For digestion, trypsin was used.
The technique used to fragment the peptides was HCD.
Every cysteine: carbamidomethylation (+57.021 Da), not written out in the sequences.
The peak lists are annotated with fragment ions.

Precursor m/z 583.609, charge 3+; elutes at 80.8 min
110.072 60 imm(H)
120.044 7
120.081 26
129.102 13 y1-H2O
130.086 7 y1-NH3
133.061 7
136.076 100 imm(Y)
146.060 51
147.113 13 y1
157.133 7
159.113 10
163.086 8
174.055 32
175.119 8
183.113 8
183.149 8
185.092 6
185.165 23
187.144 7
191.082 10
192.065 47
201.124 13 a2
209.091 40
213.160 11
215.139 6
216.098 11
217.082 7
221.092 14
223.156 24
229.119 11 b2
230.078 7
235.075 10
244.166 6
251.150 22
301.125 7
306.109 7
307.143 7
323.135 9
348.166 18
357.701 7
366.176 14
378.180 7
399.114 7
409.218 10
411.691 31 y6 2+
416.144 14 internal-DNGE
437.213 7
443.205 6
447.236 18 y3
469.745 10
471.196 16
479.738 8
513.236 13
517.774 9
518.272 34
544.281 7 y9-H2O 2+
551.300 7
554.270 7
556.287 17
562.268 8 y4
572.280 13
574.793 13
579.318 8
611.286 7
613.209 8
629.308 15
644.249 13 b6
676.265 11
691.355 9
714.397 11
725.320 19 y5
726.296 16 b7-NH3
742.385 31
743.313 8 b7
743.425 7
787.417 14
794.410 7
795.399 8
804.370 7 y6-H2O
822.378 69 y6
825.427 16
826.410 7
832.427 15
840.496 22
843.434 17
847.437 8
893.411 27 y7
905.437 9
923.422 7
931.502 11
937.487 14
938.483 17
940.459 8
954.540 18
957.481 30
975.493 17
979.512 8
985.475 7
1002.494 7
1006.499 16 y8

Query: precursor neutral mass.
Computed: 1747.805 Da. Method: (m/z − 1.00728) × 3.

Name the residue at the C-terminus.
Lysine, symbol K.

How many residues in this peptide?
15 residues.

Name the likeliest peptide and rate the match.
1. LDNGEDVLAPYDHYK [99%]

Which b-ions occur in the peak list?
b2, b6 and b7.

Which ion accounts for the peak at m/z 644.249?
m/z 644.249 represents b6, namely the first 6 residues (LDNGED), charge 1+.

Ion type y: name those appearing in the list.
y1, y3, y4, y5, y6, y7 and y8.